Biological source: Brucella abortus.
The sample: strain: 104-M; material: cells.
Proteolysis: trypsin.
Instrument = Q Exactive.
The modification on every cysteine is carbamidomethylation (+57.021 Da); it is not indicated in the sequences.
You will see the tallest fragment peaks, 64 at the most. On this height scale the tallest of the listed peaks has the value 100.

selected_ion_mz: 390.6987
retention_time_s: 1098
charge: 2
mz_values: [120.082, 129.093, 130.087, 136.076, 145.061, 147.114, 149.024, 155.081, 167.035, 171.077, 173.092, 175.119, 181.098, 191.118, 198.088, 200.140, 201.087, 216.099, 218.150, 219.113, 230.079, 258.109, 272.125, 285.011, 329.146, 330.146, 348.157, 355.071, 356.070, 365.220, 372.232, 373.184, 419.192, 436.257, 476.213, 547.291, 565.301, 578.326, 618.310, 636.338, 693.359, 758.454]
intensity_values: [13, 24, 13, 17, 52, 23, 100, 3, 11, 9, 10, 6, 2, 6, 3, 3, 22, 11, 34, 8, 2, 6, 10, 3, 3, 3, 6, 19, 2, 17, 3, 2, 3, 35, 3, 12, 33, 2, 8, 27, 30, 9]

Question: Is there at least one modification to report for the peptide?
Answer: None to report.

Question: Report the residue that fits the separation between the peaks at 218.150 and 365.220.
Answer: The difference is 147.070, which corresponds to phenylalanine (F), residue mass 147.068.

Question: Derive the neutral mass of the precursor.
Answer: 779.383 Da, i.e. (m/z − 1.00728) × 2.

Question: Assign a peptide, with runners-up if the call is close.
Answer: SGAEAFAK, 0.99

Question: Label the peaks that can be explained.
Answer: 120.082 [Imm-F], 130.087 [y1-NH3+], 145.061 [b2+], 147.114 [y1+], 173.092 [int. AE-CO], 191.118 [int. AF-CO], 198.088 [b3-H2O+], 200.140 [y2-H2O+], 201.087 [int. AE], 216.099 [b3+], 218.150 [y2+], 219.113 [int. AF], 258.109 [int. GAE], 272.125 [int. AEA], 329.146 [int. GAEA], 330.146 [int. EAF-H2O], 348.157 [int. EAF], 365.220 [y3+], 419.192 [int. AEAF], 436.257 [y4+], 547.291 [y5-H2O+], 565.301 [y5+], 636.338 [y6+], 693.359 [y7+]

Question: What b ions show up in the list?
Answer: b2 and b3.

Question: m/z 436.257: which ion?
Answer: At m/z 436.257 the ion is y4+, which denotes the last 4 residues (AFAK), charge 1+.

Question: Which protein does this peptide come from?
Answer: TPR domain protein (BruAb1_0425, Q57EW3), residues 297 to 304.